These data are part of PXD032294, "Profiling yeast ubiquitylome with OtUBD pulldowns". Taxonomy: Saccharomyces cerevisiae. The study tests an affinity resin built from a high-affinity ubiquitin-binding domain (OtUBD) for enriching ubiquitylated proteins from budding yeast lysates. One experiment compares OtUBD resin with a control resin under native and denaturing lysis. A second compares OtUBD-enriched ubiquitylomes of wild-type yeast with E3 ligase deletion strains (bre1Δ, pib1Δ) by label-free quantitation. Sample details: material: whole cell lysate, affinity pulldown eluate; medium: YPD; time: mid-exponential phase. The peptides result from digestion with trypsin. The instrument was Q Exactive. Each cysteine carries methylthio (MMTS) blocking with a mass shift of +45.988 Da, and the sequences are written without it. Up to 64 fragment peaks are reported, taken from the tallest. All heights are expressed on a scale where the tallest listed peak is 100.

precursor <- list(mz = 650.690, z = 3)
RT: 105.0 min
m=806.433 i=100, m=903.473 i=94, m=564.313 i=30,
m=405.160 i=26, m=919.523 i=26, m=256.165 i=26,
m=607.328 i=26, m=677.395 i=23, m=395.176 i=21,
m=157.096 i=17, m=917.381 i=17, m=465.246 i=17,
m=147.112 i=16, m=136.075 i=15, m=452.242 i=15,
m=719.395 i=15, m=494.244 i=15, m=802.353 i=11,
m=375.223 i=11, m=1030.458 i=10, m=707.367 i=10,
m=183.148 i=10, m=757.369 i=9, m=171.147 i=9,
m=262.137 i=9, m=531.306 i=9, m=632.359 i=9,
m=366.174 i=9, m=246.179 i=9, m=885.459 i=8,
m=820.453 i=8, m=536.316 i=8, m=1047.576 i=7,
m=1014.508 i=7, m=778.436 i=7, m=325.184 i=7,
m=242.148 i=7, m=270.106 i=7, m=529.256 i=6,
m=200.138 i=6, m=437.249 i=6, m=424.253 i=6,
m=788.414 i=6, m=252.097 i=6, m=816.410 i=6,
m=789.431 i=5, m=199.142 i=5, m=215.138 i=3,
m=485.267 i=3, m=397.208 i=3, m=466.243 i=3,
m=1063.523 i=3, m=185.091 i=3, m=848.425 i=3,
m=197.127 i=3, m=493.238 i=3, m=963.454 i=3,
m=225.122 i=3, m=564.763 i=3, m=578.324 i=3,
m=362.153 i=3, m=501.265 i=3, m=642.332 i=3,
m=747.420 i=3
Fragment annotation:
y1 147.11
int(GV) 157.10
a2 171.15
int(PS) 185.09
b2 199.14
int(LQ) 242.15
y2 262.14
int(VEH) 366.17
y3 375.22
a4 437.25
y9^2 452.24
b4 465.25
int(PSSTGV) 529.26
y5 531.31
a5 536.32
b5 564.31
b11-H2O^2 607.33
y6 632.36
b6 677.40
y7 719.40
b15^2 788.41
b7 806.43
y9-H2O 885.46
y9 903.47
b8 919.52
y10-NH3 1014.51
b9 1047.58
Top candidate: VVEHVLELQPSSTGVLDK
Conf.: firm, 99%
Other candidates: -
Backbone bonds with an ion: 13 of 17 | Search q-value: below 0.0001 | Protein: Putative RNA-binding protein involved in heterochromatin assembly (NRP1, P32770) | Precursor neutral mass: 1949.048 Da | Residues whose order the peaks leave open: E3-H4, P10-S11, G14-V15